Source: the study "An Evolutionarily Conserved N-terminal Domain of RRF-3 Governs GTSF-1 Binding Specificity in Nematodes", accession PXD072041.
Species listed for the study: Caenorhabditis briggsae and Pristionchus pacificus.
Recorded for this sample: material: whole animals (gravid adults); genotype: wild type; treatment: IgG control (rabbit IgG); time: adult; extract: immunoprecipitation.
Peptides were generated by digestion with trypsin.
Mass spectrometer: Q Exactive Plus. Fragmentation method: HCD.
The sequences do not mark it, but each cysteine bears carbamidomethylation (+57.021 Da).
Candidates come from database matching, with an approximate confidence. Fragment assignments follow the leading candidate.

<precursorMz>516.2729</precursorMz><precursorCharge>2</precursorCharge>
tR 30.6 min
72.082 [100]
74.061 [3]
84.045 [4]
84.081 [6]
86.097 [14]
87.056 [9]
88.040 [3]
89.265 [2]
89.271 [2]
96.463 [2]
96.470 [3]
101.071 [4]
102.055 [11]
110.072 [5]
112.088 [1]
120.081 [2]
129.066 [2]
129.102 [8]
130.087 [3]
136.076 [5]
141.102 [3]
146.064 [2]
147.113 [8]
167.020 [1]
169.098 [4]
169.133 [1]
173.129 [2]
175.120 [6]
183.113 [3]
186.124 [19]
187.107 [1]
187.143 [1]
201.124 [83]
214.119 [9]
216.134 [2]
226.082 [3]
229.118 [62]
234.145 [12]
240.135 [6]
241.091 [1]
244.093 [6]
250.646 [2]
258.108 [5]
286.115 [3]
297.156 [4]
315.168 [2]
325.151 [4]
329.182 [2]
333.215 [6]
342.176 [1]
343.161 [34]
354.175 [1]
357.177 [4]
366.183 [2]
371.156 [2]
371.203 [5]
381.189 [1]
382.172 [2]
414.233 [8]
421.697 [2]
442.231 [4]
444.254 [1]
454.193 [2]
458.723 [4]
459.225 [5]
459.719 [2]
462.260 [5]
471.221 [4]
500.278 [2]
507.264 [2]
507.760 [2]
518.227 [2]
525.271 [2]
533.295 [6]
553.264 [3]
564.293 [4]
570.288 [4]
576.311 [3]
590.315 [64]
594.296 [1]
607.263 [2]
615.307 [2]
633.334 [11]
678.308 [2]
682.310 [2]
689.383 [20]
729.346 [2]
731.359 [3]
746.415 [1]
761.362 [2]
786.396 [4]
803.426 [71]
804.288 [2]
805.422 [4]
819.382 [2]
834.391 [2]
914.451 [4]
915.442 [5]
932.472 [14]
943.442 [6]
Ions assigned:
imm(V)	72.08
imm(E-H2O)	84.05
imm(K-NH3)	84.08
imm(N)	87.06
internal GA-CO	101.07
imm(E)	102.06
internal GA	129.07
y1-H2O	129.10
y1-NH3	130.09
y1	147.11
internal VS-H2O	169.10
internal NV-CO	186.12
internal VS	187.11
a2	201.12
internal NV	214.12
y2-H2O	216.13
internal EN-H2O	226.08
b2	229.12
y2	234.15
internal EN	244.09
internal GAE	258.11
a3	315.17
b3-H2O	325.15
y3	333.22
internal NVGA	342.18
b3	343.16
internal VGAE	357.18
a4	414.23
b4	442.23
y4	462.26
precursor-H2O++	507.26
precursor-NH3++	507.76
y5	533.30
b6-NH3	553.26
b6	570.29
y6	590.32
b7-NH3	682.31
y7	689.38
y8-NH3	786.40
y8	803.43
y9-H2O	914.45
y9-NH3	915.44
y9	932.47
Possible peptides:
1) VENVGAEVSK (0.99)
Elemental formula: C43H74N12O17; Monoisotopic mass: 1030.5295 Da; Mass error: +1.7 ppm; Explained intensity: 79%; Backbone bonds with an ion: 9 of 9; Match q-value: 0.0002; Organism: Pristionchus pacificus; Measured neutral mass: 1030.531 Da; Order taken from the database: none